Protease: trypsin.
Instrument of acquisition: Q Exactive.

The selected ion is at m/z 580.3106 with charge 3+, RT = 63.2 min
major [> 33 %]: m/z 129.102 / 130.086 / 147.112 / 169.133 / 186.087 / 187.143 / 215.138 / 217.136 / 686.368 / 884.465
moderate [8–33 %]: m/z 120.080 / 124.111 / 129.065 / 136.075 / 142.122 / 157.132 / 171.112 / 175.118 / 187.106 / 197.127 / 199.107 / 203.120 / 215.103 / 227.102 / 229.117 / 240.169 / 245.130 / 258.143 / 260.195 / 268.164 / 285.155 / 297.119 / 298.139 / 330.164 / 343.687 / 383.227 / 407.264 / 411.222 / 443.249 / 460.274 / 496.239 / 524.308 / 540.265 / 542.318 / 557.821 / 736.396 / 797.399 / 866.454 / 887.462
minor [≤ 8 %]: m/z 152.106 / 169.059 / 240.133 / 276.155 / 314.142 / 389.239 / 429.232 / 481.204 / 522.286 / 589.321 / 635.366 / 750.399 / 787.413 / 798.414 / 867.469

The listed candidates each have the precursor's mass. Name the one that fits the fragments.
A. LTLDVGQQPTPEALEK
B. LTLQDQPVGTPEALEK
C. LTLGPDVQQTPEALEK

Option A.

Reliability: 99%
What each peak is:
* 147.112 = y1+
* 276.155 = y2+
* 389.239 = y3+
* 460.274 = y4+
* 589.321 = y5+
* 686.368 = y6+
* 343.687 = y6++
* 787.413 = y7+
* 884.465 = y8+
* 215.138 = b2+
* 443.249 = b4+
* 542.318 = b5+
* 129.102 = y1-H2O+
* 130.086 = y1-NH3+
* 258.143 = y2-H2O+
* 866.454 = y8-H2O+
* 197.127 = b2-H2O+
* 524.308 = b5-H2O+
* 187.143 = a2+
* 285.155 = internal-VGQ
* 298.139 = internal-PEA
* 314.142 = internal-GQQ
* 330.164 = internal-TLD
* 411.222 = internal-PEAL
* 429.232 = internal-TLDV
* 496.239 = internal-PTPEA
* 540.265 = internal-PEALE